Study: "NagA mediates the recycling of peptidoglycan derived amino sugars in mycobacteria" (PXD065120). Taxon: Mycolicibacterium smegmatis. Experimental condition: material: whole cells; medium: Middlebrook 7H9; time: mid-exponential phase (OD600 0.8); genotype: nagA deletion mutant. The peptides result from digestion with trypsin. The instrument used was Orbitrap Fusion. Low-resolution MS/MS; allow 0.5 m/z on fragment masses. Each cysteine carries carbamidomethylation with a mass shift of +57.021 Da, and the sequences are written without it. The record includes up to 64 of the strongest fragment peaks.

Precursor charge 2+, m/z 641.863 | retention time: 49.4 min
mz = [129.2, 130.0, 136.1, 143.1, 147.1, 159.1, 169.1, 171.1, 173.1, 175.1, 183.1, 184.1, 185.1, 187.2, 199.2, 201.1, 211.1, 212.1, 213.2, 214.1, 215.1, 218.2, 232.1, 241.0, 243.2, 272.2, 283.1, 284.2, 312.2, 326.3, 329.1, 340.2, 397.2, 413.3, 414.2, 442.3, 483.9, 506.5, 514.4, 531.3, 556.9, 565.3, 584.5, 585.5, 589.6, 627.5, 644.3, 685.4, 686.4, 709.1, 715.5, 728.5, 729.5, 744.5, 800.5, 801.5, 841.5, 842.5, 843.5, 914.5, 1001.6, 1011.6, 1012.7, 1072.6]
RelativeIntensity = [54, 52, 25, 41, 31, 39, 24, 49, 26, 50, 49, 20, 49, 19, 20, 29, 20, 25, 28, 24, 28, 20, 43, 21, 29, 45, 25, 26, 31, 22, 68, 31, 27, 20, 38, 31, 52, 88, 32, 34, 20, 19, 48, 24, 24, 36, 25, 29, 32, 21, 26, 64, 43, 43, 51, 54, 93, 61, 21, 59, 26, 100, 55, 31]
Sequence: AVTPIDTPLQAR picked at isotope +1 (90%) / AVILM[Oxidation]ALDAPPR (10%)
Formula: C56H96N16O18; Monoisotopic mass: 1280.7089 Da; Matched intensity: 14%; Bonds covered: 6 of 11; Precursor neutral mass: 1281.711 Da (M+1 peak); Order not fixed by the main ion series: A1-V2, P4-I5, P8-A11
Fragment assignments for the first candidate:
175.1	y1
584.5	y5
685.4	y6
800.5	y7
171.1	b2
272.2	b3
143.1	a2
585.5	y5 isotope